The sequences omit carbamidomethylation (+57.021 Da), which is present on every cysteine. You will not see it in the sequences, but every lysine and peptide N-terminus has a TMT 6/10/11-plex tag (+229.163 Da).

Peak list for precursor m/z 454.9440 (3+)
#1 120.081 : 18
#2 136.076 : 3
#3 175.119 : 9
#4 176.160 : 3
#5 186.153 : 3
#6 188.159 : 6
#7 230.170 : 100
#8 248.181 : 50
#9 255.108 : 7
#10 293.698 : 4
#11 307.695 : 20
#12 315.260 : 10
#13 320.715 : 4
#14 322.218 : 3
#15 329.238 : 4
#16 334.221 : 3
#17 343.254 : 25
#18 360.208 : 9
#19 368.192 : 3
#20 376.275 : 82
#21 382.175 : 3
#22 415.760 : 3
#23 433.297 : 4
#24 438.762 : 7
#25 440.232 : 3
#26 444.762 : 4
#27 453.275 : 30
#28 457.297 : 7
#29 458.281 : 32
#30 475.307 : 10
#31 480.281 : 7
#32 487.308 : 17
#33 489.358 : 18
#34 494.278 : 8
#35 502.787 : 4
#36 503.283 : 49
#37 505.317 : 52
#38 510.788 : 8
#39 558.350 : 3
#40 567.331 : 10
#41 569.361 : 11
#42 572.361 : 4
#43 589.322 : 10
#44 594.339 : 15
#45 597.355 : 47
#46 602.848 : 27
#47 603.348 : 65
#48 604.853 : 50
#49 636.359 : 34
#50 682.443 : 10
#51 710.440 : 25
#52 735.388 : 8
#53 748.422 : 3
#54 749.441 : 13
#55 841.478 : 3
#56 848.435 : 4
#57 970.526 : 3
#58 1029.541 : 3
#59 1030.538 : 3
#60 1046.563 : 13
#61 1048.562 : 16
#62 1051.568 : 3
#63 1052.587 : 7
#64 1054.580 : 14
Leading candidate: IDRLMEK [probable]
Modifications: only the fixed ones
Elemental formula: C54[13C]8H109N13[15N]2O16S
Error: -0.4 ppm
Share of listed intensity explained: 50%
Bond coverage: 6 of 6
Stretches of unproven order: none
Fragment annotation:
* 230.170 = cleaved tag
* 307.695 = b(3)^2
* 315.260 = a(1)
* 343.254 = b(1)
* 376.275 = y(1)
* 444.762 = y(5)-17^2
* 453.275 = y(5)^2
* 458.281 = b(2)
* 487.308 = y(2)-18
* 494.278 = b(6)^2
* 505.317 = y(2)
* 510.788 = y(6)^2
* 597.355 = b(3)-17
* 636.359 = y(3)
* 710.440 = b(4)-17
* 749.441 = y(4)
* 841.478 = b(5)-17
* 970.526 = b(6)-17

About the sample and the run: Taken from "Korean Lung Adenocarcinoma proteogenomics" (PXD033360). Sample: Homo sapiens. Digestion protease: trypsin. Fragmentation was carried out by HCD, with Q Exactive as the instrument.